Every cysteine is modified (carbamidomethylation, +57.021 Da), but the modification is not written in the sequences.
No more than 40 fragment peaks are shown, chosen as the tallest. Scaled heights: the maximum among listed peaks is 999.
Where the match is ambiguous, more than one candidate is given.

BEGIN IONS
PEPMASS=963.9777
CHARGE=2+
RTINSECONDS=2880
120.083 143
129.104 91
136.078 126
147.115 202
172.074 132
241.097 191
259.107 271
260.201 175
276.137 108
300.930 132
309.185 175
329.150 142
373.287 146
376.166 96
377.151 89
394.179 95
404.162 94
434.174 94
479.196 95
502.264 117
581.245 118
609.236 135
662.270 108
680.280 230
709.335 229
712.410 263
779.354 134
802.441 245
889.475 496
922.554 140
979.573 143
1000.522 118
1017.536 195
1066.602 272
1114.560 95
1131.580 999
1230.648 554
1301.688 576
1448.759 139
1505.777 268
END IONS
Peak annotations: 147.115 y1 +K, 260.201 y2 +L, 373.287 y3 +L, 802.441 y7, 889.475 y8 +S, 1017.536 y9 +Q, 1131.580 y10 +N, 1230.648 y11 +V, 1301.688 y12 +A, 1448.759 y13 +F, 1505.777 y14 +G, 172.074 b2 +GN, 259.107 b3 +S, 479.196 b5 +YG, 129.104 y1-H2O, 1114.560 y10-NH3, 241.097 b3-H2O, 404.162 b4-H2O, 609.236 b6-NH3, 680.280 b7-NH3, 779.354 b8-NH3, 276.137 internal GFA, 120.083 imm F, 136.078 imm Y
Candidate sequences:
1. GNSYGFAVNQSGNEELLK (confidence 0.99)
Formula: C83H127N23O30; Explained intensity: 71%; Taxon: Brochothrix thermosphacta; Neutral mass: 1925.941 Da; Residues the ladder does not order: G1-N2, G12-E15

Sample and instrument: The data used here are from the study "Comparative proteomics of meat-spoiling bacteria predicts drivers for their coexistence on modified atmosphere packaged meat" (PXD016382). Sample details: material: bacterial cells; medium: meat simulation medium; time: exponential growth phase. The digest was prepared with trypsin. Data were collected with HCD fragmentation on Q Exactive HF-X.